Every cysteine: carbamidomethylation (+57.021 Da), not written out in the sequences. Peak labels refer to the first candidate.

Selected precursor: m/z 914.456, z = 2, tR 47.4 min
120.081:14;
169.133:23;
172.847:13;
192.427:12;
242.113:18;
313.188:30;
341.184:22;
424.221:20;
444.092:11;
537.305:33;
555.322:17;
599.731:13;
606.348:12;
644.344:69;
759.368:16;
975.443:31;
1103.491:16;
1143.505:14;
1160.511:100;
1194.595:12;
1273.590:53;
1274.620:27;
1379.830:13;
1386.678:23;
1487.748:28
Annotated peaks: 644.344 -> y6 | 759.368 -> y7 +D | 975.443 -> y9 +TD | 1103.491 -> y10 +Q | 1160.511 -> y11 +G | 1273.590 -> y12 +L | 1386.678 -> y13 +L | 1487.748 -> y14 +T | 242.113 -> b3 +SGP | 341.184 -> b4 +V | 555.322 -> b6 +TL | 1143.505 -> y11-NH3 | 424.221 -> b5-H2O | 537.305 -> b6-H2O | 313.188 -> a4
Best candidate: SGPVTLLGQTDDPNNATK
Probability correct: 99%
Modified residues: none | Matched intensity: 77% | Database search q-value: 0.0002 | Protein match: pectinesterase (AO090020000404, Q2U4C1) | Residues: 84-101 | Organism: Aspergillus oryzae | Precursor neutral mass: 1826.897 Da

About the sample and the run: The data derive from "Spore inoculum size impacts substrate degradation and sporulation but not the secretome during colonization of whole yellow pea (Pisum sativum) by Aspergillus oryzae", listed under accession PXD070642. Species in the dataset: Lathyrus oleraceus and Aspergillus oryzae RIB40. The sample: material: aqueous extract of colonized pea; time: 7 days; medium: whole yellow pea (solid-state fermentation). Digestion protease: trypsin. Run on Orbitrap Exploris 480.